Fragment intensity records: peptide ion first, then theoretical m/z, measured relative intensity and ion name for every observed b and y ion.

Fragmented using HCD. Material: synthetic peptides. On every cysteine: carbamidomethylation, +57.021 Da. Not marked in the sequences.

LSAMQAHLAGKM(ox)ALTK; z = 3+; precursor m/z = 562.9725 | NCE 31
147.11 26 y1
201.12 100 b2
248.16 11 y2
272.16 5 b3
361.24 3 y3
418.24 2 y8++
432.28 2 y4
462.24 2 b9++
543.31 9 y10++
554.80 8 b11++
578.83 10 y11++
579.32 11 y5
642.86 12 y12++
663.84 3 b13++
708.38 24 y13++
720.38 3 b14++
743.90 40 y14++
764.43 9 y7
770.90 3 b15++
787.41 63 y15++
835.47 15 y8
852.44 2 b8
923.48 2 b9
948.55 9 y9
980.50 3 b10
1085.61 5 y10
1156.65 2 y11

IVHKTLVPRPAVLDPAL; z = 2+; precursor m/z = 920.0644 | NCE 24
300.19 34 y3
350.22 37 b3
478.31 37 b4
579.36 21 b5
656.42 5 b12++
692.45 17 b6
712.96 5 b13++
770.47 100 b14++
791.51 39 b7
813.99 54 y15++
1048.61 58 y10
1147.68 18 y11
1260.77 16 y12
1361.82 38 y13
1489.91 17 y14

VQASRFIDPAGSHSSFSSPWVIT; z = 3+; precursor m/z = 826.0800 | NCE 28
120.07 5 y1
228.13 9 b2
233.15 46 y2
332.22 3 y3
459.25 5 b8++
542.30 6 b5
683.85 5 b13++
727.36 11 b14++
770.88 8 b15++
802.46 10 b7
844.41 18 b16++
887.93 13 b17++
917.48 97 b8
931.45 79 b18++
979.97 9 b19++
1073.01 100 b20++
1085.57 5 b10
1122.55 48 b21++
1366.69 8 b13

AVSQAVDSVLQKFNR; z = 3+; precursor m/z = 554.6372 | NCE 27
171.11 17 b2
175.12 1 y1
258.14 2 b3
282.67 1 y4++
289.16 1 y2
346.70 1 y5++
386.20 2 b4
403.24 1 y6++
436.23 3 y3
452.77 1 y7++
457.24 1 b5
496.29 5 y8++
553.80 10 y9++
556.31 1 b6
564.33 3 y4
603.34 20 y10++
638.85 48 y11++
692.38 3 y5
702.88 10 y12++
746.40 100 y13++
795.93 1 y14++
805.47 5 y6
904.54 1 y7
991.57 2 y8
1106.60 4 y9
1205.66 1 y10
1276.70 1 y11

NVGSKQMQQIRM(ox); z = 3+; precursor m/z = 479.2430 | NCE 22
166.05 2 y1
214.12 14 b2
218.12 1 y3++
271.14 1 b3
282.15 1 y4++
322.15 2 y2
346.18 1 y5++
358.17 1 b4
373.19 1 b7++
411.70 1 y6++
435.24 2 y3
437.22 1 b8++
475.73 1 y7++
501.25 1 b9++
539.78 1 y8++
563.30 4 y4
583.29 3 y9++
611.81 100 y10++
614.33 1 b6
661.34 3 y11++
691.36 1 y5
745.37 1 b7
822.40 1 y6
873.42 1 b8
950.45 1 y7

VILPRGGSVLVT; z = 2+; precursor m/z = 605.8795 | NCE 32
120.07 10 y1
213.16 31 b2
219.13 20 y2
326.24 3 b3
332.22 1 y3
390.74 4 b8++
440.27 10 b9++
496.82 2 b10++
546.35 1 b11++
579.40 1 b5
632.36 1 y7
636.42 1 b6
693.44 1 b7
780.47 22 b8
788.46 1 y8
879.54 72 b9
885.52 19 y9
992.63 100 b10
998.60 13 y10
1091.69 8 b11
1111.68 1 y11

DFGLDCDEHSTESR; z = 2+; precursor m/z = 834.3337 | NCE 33
175.12 14 y1
262.15 59 y2
263.10 54 b2
320.12 100 b3
391.19 13 y3
423.19 3 y7++
433.21 10 b4
480.70 2 y8++
492.24 25 y4
548.24 9 b5
560.72 38 y9++
579.27 68 y5
618.23 39 y10++
674.78 24 y11++
703.29 64 y12++
708.27 3 b6
716.33 56 y6
776.82 30 y13++
823.29 3 b7
845.37 46 y7
952.34 3 b8
960.40 34 y8
1089.39 8 b9
1120.43 45 y9
1176.43 3 b10
1235.46 82 y10
1277.47 1 b11
1348.54 10 y11
1405.56 24 y12